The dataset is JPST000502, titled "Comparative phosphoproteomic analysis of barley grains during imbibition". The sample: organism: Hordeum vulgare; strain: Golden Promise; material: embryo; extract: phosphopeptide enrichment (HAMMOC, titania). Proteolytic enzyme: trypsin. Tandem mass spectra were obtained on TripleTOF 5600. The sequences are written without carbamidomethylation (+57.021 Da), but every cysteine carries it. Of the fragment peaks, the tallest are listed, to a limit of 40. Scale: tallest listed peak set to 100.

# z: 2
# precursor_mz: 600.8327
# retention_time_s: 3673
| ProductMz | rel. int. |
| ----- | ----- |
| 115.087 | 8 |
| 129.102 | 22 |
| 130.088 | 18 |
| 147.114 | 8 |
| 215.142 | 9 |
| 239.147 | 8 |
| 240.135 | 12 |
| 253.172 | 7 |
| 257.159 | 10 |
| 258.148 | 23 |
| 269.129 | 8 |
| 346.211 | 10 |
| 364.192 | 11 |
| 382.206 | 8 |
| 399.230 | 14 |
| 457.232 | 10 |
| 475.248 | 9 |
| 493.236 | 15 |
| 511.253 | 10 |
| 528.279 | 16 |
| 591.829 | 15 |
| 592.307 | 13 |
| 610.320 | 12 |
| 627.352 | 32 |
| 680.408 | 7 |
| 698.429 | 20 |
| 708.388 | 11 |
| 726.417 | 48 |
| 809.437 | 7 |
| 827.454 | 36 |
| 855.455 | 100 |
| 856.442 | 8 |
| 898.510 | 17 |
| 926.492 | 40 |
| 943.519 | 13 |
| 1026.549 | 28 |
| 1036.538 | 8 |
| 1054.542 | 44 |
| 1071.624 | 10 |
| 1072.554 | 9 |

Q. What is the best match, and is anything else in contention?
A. ELREVVEAQK
Confidence: 99%
Next best: none close

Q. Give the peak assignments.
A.
y1: 147.114
y3: 346.211
y4: 475.248
y9: 1071.624
b3: 399.230
b4: 528.279
b5: 627.352
b6: 726.417
b7: 855.455
b8: 926.492
b9: 1054.542
y1-H2O: 129.102
y1-NH3: 130.088
y2-H2O: 257.159
y2-NH3: 258.148
y4-H2O: 457.232
b3-NH3: 382.206
b4-NH3: 511.253
b5-NH3: 610.320
b9-H2O: 1036.538
a2: 215.142
prec-H2O^2: 591.829

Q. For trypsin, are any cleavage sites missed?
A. 1, C-terminal to R3.

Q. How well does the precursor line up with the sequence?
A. The mass error is -0.1 ppm, as the calculated m/z is 600.8328.